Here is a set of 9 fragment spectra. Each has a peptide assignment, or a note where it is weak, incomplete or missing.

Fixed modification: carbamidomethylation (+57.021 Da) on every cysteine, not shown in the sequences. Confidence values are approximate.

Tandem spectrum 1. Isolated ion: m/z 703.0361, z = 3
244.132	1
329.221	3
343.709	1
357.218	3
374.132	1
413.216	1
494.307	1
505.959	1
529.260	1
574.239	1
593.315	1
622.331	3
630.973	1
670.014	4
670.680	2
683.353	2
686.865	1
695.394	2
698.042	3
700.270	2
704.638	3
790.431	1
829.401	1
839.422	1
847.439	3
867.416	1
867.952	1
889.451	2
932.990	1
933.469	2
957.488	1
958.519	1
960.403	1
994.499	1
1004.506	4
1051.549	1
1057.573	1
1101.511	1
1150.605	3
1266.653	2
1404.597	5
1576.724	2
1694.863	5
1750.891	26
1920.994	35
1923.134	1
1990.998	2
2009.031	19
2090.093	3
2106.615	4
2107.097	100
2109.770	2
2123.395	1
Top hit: VSGLGDK[hydroxyisobutyryl]VDVGKDQEFTVK
Conf.: probable
PTMs: hydroxyisobutyrylation on K7
Elemental formula: C92H151N23O33
Calculated mass: 2106.0845 Da
Intensity explained: 70%
Bonds covered: 9 of 18
Labelled peaks: b3 244.13; y3-H2O 329.22; b4 357.22; b8-NH3 2+ 413.22; y4 494.31; b6 529.26; y18 3+ 670.01; y14 2+ 847.44; y15-NH3 2+ 867.42; b9 957.49; y18 2+ 1004.51; y9 1051.55; y10 1150.61; y15 1750.89; y17 1920.99; y18-NH3 1991.00; precursor 2107.10

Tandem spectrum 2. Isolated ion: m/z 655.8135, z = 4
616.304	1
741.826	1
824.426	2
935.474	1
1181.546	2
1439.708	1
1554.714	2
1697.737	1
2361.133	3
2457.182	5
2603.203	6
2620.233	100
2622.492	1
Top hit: YPIEHGIITNWDDMEK[hydroxyisobutyryl]IWHH
Conf.: possible
Labelled peaks: y10 2+ 741.83; y6 935.47; y8 1181.55; b12 1439.71; b13 1554.71; y12 1697.74; y19 2457.18; precursor 2620.23

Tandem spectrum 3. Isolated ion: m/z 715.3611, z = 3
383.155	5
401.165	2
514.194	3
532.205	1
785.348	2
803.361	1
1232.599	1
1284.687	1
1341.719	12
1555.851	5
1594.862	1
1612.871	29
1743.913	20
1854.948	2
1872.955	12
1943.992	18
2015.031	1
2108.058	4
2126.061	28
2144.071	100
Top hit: EAAEMGKGSFK[GG]YAWVLDK
Conf.: unlikely
Not ruled out: EAAEMGK[GG]GSFKYAWVLDK - unlikely
Positional isomers that this scan does not fully resolve.
Labelled peaks under the best match: b11-H2O 1232.60; y12 1555.85; y13-H2O 1594.86; y13 1612.87; y14 1743.91; y15-H2O 1854.95; y15 1872.96; y16 1943.99; y17 2015.03; precursor 2144.07

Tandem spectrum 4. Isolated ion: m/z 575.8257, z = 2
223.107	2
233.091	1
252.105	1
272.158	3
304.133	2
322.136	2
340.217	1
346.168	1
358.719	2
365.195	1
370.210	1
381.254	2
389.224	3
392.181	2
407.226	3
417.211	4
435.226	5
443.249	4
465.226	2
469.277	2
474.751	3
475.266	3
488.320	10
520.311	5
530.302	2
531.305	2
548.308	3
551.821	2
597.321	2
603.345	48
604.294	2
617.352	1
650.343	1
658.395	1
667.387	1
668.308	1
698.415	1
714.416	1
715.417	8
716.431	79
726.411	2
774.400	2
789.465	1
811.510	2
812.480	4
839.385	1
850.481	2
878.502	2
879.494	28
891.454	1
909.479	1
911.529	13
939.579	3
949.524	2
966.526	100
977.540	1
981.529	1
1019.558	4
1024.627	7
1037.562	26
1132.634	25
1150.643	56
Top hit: LASYLDK[hydroxyisobutyryl]VR
Conf.: probable
PTMs: hydroxyisobutyrylation on K7
Elemental formula: C52H87N13O16
Calculated mass: 1149.6394 Da
Intensity explained: 76%
Bonds covered: 6 of 8
Labelled peaks: b3 272.16; y5 2+ 358.72; YLD internal 392.18; a4 407.23; b4-H2O 417.21; b4 435.23; LDK[hydroxyisobutyryl] internal 443.25; y3 488.32; a5 520.31; b5-H2O 530.30; b5 548.31; y4 603.35; y5-H2O 698.42; y5 716.43; y6 879.49; y7 966.53; y8-H2O 1019.56; y8 1037.56; precursor 1150.64

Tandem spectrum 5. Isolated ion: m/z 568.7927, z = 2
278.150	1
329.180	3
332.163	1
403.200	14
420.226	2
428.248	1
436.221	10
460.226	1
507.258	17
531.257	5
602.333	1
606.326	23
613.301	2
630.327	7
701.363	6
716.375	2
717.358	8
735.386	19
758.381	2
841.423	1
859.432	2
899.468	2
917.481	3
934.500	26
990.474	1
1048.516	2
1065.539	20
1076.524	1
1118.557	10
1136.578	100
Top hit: AMK[Lactyl]QVAGTMK
Conf.: probable
PTMs: lactylation on K3
Elemental formula: C47H85N13O15S2
Calculated mass: 1135.5730 Da
Intensity explained: 88%
Bonds covered: 9 of 9
Labelled peaks: y2 278.15; K[Lactyl]Q internal 329.18; MK[Lactyl] internal 332.16; b3 403.20; K[Lactyl]QV internal 428.25; y4 436.22; y5 507.26; b4 531.26; a5 602.33; y6 606.33; b5-NH3 613.30; b5 630.33; b6 701.36; y7-H2O 716.38; y7-NH3 717.36; b7 758.38; b8-H2O 841.42; b8 859.43; y8-NH3 917.48; y8 934.50; b9 990.47; y9-NH3 1048.52; y9 1065.54; precursor 1136.58

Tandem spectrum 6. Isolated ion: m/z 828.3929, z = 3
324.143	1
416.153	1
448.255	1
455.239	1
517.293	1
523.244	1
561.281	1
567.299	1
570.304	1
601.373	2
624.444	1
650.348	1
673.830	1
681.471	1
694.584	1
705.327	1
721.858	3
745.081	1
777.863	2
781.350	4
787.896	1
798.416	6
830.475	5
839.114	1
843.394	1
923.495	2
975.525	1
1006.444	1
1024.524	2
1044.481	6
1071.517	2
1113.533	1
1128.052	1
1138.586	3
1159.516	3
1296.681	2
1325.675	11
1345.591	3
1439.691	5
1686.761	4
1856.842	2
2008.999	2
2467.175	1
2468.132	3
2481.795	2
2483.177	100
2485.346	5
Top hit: YPIEHGIITNWDDMEK[hydroxyisobutyryl]IWH
Conf.: possible
Labelled peaks: y2-H2O 324.14; y3 455.24; b10-NH3 2+ 561.28; b13 2+ 777.86; y5 798.42; b14 2+ 843.39; b8 923.50; b16-NH3 2+ 1006.44; y7 1044.48; b17 2+ 1071.52; b10 1138.59; y8 1159.52; y9 1345.59; b12 1439.69; precursor 2483.18

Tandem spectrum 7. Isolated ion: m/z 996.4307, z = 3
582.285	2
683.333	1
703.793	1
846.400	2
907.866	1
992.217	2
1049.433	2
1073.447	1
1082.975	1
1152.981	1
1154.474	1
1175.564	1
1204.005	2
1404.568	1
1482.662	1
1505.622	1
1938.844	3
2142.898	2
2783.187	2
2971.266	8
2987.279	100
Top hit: GFNCESKPEPEETCFDK[hydroxyisobutyryl]YTGNTYK
Conf.: possible
Labelled peaks: y5 582.29; y6 683.33; y7 846.40; b9 1049.43; y17 2+ 1082.98; b18 2+ 1152.98; y9 1175.56; b12 1404.57; y11 1482.66; b13 1505.62; y15 1938.84; y22 2783.19; precursor 2987.28

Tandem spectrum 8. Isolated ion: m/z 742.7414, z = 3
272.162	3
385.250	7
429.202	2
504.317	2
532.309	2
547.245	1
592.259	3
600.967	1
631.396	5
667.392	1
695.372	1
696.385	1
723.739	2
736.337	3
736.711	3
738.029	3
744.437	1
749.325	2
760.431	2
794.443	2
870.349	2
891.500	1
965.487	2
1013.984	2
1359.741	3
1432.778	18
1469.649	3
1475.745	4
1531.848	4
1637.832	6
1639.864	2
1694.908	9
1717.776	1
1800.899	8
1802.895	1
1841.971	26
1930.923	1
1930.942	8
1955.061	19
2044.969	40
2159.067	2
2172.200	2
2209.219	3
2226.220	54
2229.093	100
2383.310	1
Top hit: GK[hydroxyisobutyryl]LFYVPQRPYMTLGTLR
Conf.: possible
Labelled peaks: b2 272.16; b3 385.25; a4 504.32; b4 532.31; b5 695.37; y17 3+ 723.74; b6 794.44; b7 891.50; y12 1432.78; y13 1531.85; y14 1694.91; y15 1841.97; y16 1955.06; precursor 2226.22

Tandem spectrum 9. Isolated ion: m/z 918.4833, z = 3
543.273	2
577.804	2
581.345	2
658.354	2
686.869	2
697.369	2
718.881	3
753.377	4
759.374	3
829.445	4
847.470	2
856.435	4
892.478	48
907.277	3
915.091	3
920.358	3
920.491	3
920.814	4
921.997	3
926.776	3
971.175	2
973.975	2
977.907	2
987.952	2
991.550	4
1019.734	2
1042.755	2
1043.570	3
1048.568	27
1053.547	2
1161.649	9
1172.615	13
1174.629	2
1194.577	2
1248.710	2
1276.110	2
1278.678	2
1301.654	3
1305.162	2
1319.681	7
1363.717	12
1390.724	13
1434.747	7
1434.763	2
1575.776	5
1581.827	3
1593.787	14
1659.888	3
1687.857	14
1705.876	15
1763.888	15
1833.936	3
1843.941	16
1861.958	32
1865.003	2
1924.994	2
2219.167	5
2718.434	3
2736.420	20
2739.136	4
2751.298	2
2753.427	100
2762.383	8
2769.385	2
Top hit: KVVDNTTAK[hydroxyisobutyryl]EFADSLGVPFLETSAK
Conf.: probable
PTMs: hydroxyisobutyrylation on K9
Elemental formula: C123H197N29O42
Calculated mass: 2752.4171 Da
Intensity explained: 71%
Bonds covered: 12 of 24
Labelled peaks: b10-H2O 2+ 577.80; b12-H2O 2+ 686.87; b13 2+ 753.38; b8 829.45; y8 892.48; y9 991.55; b9 1043.57; y10 1048.57; b19 2+ 1053.55; y11 1161.65; b10 1172.62; b11 1319.68; y13 1363.72; b12 1390.72; y14 1434.75; b14-NH3 1575.78; y15 1581.83; b15-H2O 1687.86; b15 1705.88; b17-H2O 1843.94; b17 1861.96; y17 1924.99; b20 2219.17; precursor 2753.43

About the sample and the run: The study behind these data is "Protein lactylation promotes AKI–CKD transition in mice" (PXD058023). The sample was taken from Mus musculus. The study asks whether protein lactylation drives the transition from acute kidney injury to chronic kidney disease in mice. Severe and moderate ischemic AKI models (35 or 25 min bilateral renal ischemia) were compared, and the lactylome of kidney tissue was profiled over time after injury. Kidney tissue ground in liquid nitrogen and lysed in 8 M urea with deacetylase inhibitors (NAM, TSA). Proteins reduced with DTT, alkylated with iodoacetamide and digested with trypsin. Lactyl-lysine peptides enriched, analysed by LC-MS/MS on a timsTOF Pro. Proteins were proteolysed with trypsin. Spectra from timsTOF Pro. Where isotope peaks gave a fragment's charge, it was converted to its singly charged m/z.